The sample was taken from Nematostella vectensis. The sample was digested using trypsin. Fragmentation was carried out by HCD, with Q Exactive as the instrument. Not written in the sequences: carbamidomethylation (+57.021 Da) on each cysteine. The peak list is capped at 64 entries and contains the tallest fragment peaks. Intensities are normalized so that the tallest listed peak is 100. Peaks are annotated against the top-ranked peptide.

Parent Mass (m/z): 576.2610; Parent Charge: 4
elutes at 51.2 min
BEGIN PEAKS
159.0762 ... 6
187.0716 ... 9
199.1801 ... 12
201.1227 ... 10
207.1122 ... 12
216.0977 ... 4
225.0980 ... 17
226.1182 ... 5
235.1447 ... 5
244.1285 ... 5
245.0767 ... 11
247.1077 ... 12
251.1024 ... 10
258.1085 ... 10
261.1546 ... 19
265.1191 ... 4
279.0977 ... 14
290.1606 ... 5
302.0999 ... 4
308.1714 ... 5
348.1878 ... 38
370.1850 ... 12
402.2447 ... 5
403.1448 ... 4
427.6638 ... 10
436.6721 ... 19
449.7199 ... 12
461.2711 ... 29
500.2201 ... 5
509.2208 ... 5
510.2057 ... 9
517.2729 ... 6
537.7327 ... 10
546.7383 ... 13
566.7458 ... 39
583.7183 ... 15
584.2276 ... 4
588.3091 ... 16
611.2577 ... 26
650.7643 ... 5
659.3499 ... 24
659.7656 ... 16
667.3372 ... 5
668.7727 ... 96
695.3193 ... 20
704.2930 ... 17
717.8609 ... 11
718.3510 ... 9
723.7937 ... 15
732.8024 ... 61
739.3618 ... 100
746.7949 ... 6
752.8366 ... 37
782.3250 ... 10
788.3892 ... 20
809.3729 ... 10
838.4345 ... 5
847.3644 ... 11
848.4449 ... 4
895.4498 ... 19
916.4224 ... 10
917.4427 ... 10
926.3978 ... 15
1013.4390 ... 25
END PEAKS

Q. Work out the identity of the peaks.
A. 261.15 [y2] | 348.19 [y3] | 461.27 [y4] | 739.36 [y6] | 370.19 [y6++] | 838.43 [y7] | 895.45 [y8] | 308.17 [b3] | 847.36 [b8] | 546.74 [b11++] | 611.26 [b12++] | 668.77 [b13++] | 704.29 [b14++] | 732.80 [b15++] | 244.13 [y2-NH3] | 290.16 [b3-H2O] | 509.22 [b10-H2O++] | 537.73 [b11-H2O++] | 659.77 [b13-H2O++] | 723.79 [b15-H2O++] | 159.08 [TG internal] | 187.07 [GE internal] | 201.12 [IS internal] | 225.10 [HS internal] | 245.08 [ED internal] | 251.10 [YD-CO internal] | 279.10 [YD internal] | 302.10 [GED internal] | 403.14 [TGED internal]

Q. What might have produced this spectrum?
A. GIHGEHSESTGEDAGVYDISNK (confidence 99%)

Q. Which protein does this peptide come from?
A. Two-domain arginine kinase (I0FXI7), residues 313 to 334 (other genes whose proteins hold it: 1).

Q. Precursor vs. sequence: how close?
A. The theoretical value, m/z 576.2609, yields a relative error of +0.2 ppm.